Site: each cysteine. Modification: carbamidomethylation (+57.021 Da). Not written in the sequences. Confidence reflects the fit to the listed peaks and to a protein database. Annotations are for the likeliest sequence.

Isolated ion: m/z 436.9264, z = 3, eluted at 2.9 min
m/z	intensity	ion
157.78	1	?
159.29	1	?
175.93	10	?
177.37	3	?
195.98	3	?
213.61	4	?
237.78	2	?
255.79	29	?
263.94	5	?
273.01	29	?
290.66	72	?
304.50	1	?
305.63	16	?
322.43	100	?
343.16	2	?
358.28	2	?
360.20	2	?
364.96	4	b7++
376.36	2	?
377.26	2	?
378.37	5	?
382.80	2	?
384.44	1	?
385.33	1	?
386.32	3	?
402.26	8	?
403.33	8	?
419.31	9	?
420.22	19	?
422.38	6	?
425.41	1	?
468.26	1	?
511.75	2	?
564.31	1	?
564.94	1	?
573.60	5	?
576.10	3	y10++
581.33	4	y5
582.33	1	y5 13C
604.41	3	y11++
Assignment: TGKKNAKIKTGY
Reliability: 0.99
Lower-ranked matches: none close
Chemical formula: C58H101N17O17
Calculated mass: 1307.7561 Da
Precursor error: +0.9 ppm
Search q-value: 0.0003
From protein: Non-selective voltage-gated ion channel VDAC1 (VDAC1, P21796)
Taxon: Homo sapiens
Neutral mass: 1307.757 Da
Residues the ladder does not order: K3-K7, I8-Y12

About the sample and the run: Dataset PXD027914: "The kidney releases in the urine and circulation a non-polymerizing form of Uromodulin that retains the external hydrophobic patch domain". This sample is of Homo sapiens origin. Sample conditions: method: Orbitrap Fusion Lumos, chymotrypsin digest, CID. enzyme=chymotrypsin. Fragmentation technique: CID. Low-resolution MS/MS; allow 0.5 m/z on fragment masses.